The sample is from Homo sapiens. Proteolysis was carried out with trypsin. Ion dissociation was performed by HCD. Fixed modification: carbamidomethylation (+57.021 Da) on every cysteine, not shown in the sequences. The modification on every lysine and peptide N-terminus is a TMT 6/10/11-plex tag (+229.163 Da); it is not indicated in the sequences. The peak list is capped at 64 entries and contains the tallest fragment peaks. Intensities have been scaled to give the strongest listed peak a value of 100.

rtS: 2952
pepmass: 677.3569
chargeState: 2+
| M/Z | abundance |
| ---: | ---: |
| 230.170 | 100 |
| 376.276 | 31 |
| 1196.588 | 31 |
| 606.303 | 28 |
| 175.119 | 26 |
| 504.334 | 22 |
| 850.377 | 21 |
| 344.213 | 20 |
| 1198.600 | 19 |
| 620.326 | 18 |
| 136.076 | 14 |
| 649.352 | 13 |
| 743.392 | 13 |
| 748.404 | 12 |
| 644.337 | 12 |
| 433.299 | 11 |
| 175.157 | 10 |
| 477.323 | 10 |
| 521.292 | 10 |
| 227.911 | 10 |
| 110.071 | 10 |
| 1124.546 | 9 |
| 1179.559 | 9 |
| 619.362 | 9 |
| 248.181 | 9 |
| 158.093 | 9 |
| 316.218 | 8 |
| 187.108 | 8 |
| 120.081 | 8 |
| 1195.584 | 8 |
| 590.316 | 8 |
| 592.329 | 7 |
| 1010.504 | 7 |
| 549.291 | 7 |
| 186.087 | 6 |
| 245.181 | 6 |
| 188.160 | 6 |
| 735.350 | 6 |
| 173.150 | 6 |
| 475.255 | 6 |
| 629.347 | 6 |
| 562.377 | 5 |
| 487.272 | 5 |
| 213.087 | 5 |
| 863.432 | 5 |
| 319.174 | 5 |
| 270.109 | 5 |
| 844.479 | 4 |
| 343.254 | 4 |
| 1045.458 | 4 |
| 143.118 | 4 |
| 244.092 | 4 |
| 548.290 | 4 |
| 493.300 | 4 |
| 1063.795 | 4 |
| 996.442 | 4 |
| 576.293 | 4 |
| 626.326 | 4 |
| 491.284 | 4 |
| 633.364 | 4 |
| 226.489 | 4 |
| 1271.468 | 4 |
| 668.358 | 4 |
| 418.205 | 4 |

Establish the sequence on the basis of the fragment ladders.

In neutral form, the 2+ precursor at m/z 677.3569 has a mass of 1352.699 Da.

Reading the y ions from the C-terminus, with water plus a proton (19.018) as the start:
y1 376.276: +357.258 = K(+229.16)
y2 433.299: +57.023 = G
y3 504.334: +71.035 = A
y4 619.362: +115.028 = D
y5 748.404: +129.042 = E
y6 863.432: +115.028 = D
y7 1010.504: +147.072 = F
From the last y ion to the whole peptide (MH+): 343.20 = N with the terminal +229.16

b ladder, read from the N-terminal end, beginning with a proton (1.007):
b1 344.213: +343.206 = N with the terminal +229.16
b2 491.284: +147.071 = F
b3 606.303: +115.019 = D
b4 735.350: +129.047 = E
b5 850.377: +115.027 = D
From the end of the b ladder to the whole peptide (MH+, less water): 485.32 = a gap, perhaps K(+229.16) + Q

The matched peptide is NFDEDAGK, calculated mass 1352.698 Da.

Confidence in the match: very strong, 99%
Peak annotations: 120.081 (Imm-F) | 230.170 (cleaved tag) | 244.092 (internal DAG) | 316.218 (a1) | 344.213 (b1) | 376.276 (y1) | 433.299 (y2) | 491.284 (b2) | 504.334 (y3) | 606.303 (b3) | 619.362 (y4) | 668.358 (precursor-H2O++) | 735.350 (b4) | 748.404 (y5) | 850.377 (b5) | 863.432 (y6) | 1010.504 (y7)